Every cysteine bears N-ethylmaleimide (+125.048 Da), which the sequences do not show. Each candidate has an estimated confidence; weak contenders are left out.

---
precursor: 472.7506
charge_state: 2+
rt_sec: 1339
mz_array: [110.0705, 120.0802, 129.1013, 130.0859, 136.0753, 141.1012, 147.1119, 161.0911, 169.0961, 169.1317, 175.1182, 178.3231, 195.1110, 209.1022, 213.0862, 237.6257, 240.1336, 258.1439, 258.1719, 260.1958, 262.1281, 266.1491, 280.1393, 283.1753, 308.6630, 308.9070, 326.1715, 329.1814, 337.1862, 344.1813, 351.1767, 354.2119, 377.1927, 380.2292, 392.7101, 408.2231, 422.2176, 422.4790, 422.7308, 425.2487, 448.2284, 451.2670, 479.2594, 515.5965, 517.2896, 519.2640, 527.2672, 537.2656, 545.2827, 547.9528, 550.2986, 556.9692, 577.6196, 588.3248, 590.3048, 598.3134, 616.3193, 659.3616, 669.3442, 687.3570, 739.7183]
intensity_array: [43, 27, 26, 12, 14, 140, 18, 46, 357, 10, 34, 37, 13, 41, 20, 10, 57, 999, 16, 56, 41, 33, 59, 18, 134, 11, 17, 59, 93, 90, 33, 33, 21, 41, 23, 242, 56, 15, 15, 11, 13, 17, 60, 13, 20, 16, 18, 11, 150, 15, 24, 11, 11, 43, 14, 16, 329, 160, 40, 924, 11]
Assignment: HAAPPAAAPAA (0.99)
Modifications: none | Molecular formula: C42H65N13O12 | Calculated mass: 943.4876 Da | Bonds covered: 8 of 10 | Organism: Rhodotorula toruloides | Specificity: one end was not made by the enzyme | Residues whose order the peaks leave open: H1-A2
Explained peaks: [(258.1439, "y3+"), (687.3570, "b8+"), (169.0961, "AP internal"), (616.3193, "b7+"), (408.2231, "PPAAA internal"), (659.3616, "a8+"), (545.2827, "b6+"), (141.1012, "AP-CO internal"), (308.6630, "b7++"), (337.1862, "AAPP internal"), (344.1813, "b8++"), (479.2594, "PAAAPA internal"), (280.1393, "b3+"), (329.1814, "y4+"), (240.1336, "y3-H2O+"), (161.0911, "y2+"), (588.3248, "a7+"), (110.0705, "H immonium"), (262.1281, "b3-H2O+"), (209.1022, "b2+"), (669.3442, "b8-H2O+"), (266.1491, "APP internal"), (392.7101, "b9++"), (377.1927, "b4+"), (517.2896, "a6+"), (527.2672, "b6-H2O+"), (598.3134, "b7-H2O+"), (195.1110, "PP internal"), (237.6257, "b5++")]

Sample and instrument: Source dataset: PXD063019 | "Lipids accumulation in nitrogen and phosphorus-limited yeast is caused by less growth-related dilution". The study's record names Yarrowia lipolytica and Rhodotorula toruloides. Sample details: strain: IFO0880; material: cells; method: label-free data-dependent acquisition, Orbitrap Fusion Lumos. Proteolysis was carried out with trypsin. Fragmentation | HCD.